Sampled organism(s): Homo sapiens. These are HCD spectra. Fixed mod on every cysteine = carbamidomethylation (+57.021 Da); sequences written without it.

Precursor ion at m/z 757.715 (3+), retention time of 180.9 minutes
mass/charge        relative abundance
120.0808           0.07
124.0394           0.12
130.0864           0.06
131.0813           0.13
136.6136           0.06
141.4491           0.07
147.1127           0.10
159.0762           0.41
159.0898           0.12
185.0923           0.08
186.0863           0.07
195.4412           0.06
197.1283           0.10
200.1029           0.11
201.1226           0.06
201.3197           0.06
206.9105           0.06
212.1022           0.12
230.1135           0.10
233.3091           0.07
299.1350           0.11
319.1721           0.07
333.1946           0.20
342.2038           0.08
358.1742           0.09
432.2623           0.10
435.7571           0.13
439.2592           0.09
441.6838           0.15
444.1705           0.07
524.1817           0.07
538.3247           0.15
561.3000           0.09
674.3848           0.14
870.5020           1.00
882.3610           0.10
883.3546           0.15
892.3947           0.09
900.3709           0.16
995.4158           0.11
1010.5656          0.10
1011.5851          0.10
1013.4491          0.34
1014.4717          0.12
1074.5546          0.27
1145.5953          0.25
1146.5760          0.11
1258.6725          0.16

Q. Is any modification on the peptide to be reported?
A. Yes, it has oxidation on M14.

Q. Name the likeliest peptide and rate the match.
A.
#1 SAAQEDPNSIIAGM[Oxidation]PVLEVWK (prob. 99%)

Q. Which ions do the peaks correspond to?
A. 147.1127 = y1 | 333.1946 = y2 | 432.2623 = y3 | 561.3000 = y4 | 674.3848 = y5 | 870.5020 = y7 | 435.7571 = y7++ | 1074.5546 = y9 | 1145.5953 = y10 | 1258.6725 = y11 | 159.0762 = b2 | 230.1135 = b3 | 358.1742 = b4 | 900.3709 = b9 | 1013.4491 = b10 | 130.0864 = y1-NH3 | 1010.5656 = y9-CH4SO | 212.1022 = b3-H2O | 882.3610 = b9-H2O | 883.3546 = b9-NH3 | 131.0813 = a2 | 197.1283 = int PV | 200.1029 = int AQ | 201.1226 = int SI | 299.1350 = int PNS | 342.2038 = int VLE | 444.1705 = int AQED | 538.3247 = int PVLEV | 159.0898 = immonium W

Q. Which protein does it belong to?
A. NAD(P) transhydrogenase, mitochondrial (NNT, Q13423), residues 1014 to 1034.

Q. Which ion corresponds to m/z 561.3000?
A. At m/z 561.3000 the ion is y4, which denotes the last 4 residues (EVWK), charge 1+.

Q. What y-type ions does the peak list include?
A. y1, y2, y3, y4, y5, y7, y9, y10 and y11.

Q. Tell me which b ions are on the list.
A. b2, b3, b4, b9 and b10.